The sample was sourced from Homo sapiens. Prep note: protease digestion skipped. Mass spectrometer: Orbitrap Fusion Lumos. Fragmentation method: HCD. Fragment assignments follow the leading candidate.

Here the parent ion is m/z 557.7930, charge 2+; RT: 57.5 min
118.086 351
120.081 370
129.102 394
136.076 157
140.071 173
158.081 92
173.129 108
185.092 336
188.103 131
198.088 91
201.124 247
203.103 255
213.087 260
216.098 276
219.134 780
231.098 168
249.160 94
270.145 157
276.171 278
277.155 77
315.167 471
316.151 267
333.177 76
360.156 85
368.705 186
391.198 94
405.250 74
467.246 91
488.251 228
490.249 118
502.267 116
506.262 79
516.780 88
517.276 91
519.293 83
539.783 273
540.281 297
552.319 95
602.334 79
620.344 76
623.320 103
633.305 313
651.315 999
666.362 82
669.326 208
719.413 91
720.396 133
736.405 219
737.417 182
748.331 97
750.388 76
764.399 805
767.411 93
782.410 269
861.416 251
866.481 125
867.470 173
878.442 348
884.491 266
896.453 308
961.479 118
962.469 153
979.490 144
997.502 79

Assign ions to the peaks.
[(118.086, "y1"), (120.081, "imm(F)"), (136.076, "imm(Y)"), (188.103, "NT-CO internal"), (198.088, "NT-H2O internal"), (201.124, "y2-H2O"), (203.103, "a2"), (213.087, "b2-H2O"), (216.098, "NT internal"), (219.134, "y2"), (231.098, "b2"), (249.160, "YI-CO internal"), (276.171, "FK internal"), (277.155, "YI internal"), (315.167, "y3-H2O"), (316.151, "y3-NH3"), (333.177, "y3"), (360.156, "b3-H2O"), (391.198, "YIN internal"), (405.250, "KYI internal"), (488.251, "b4-H2O"), (490.249, "b8-H2O^2+"), (506.262, "b4"), (519.293, "KYIN internal"), (540.281, "TFKY internal"), (552.319, "FKYI internal"), (651.315, "b5-H2O"), (669.326, "b5"), (719.413, "y6-H2O"), (720.396, "y6-NH3"), (737.417, "y6"), (764.399, "b6-H2O"), (782.410, "b6"), (866.481, "y7-H2O"), (867.470, "y7-NH3"), (878.442, "b7-H2O"), (884.491, "y7"), (896.453, "b7"), (979.490, "b8-H2O"), (997.502, "b8")]

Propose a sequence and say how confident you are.
ETFKYINTV
Est. probability: 99%

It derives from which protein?
Endothelin receptor type B (EDNRB, P24530), residues 98 to 106.

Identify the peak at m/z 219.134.
The peak at m/z 219.134 is y2: the last 2 residues (TV), charge 1+.

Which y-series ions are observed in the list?
y1, y2, y3, y6 and y7.

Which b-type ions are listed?
b2, b4, b5, b6, b7 and b8.